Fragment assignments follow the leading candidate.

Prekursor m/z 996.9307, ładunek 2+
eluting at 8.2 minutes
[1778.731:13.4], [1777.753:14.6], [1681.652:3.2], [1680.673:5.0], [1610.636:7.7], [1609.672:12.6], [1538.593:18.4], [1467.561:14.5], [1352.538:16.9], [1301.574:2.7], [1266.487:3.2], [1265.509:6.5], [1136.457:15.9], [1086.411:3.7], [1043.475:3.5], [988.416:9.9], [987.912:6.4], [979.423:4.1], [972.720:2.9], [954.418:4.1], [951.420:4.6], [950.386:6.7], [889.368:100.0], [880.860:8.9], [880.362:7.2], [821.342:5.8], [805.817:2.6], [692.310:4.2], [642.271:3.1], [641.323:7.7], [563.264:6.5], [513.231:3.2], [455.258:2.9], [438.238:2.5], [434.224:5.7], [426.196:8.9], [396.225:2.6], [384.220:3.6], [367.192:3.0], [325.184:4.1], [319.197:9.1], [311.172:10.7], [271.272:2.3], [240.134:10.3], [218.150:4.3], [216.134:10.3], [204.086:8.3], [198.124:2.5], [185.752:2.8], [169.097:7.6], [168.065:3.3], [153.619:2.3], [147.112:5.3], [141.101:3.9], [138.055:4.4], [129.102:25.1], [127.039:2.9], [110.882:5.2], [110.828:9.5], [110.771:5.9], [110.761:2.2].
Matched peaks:
* 147.11 = y1
* 218.15 = y2
* 319.20 = y3
* 434.22 = y4
* 563.26 = y5
* 692.31 = y6
* 821.34 = y7
* 950.39 = y8
* 1136.46 = y10
* 1265.51 = y11
* 1352.54 = y12
* 1467.56 = y13
* 1538.59 = y14
* 1680.67 = y16
* 1777.75 = y17
* 889.37 = y17²⁺
* 216.13 = b2
* 384.22 = b4
* 455.26 = b5
* 641.32 = b7
* 1043.48 = b11
* 129.10 = y1-H2O
* 880.36 = y17-H2O²⁺
* 880.86 = y17-NH3²⁺
* 198.12 = b2-H2O
* 367.19 = b4-NH3
* 438.24 = b5-NH3
* 513.23 = b11-H2O²⁺
* 642.27 = b13-H2O²⁺
* 987.91 = precursor-H2O²⁺
* 988.42 = precursor-NH3²⁺
* 141.10 = int. PA-CO
* 169.10 = int. PA
* 240.13 = int. PAA
* 311.17 = int. PAAA
* 426.20 = int. PAAAD
Hits:
1) SKPAAADSEGEEEEEDTAK (prob. 99%)
Formula: C79H125N21O39; Cleavages seen: 16 of 18; Protein match: ATP-binding cassette sub-family F member 1 (Abcf1, Q6P542); Location: 187-205; Taxon: Mus musculus; Measured neutral mass: 1991.847 Da

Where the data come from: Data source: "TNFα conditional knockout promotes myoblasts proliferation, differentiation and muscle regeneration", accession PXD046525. The sample originates from Mus musculus. The sample: material: primary myoblasts; genotype: floxed control (Tnf flox); time: 2 days differentiation; extract: cytoplasmic protein fraction. Proteins were digested with trypsin. Spectra from Orbitrap Exploris 480, fragmentation method HCD.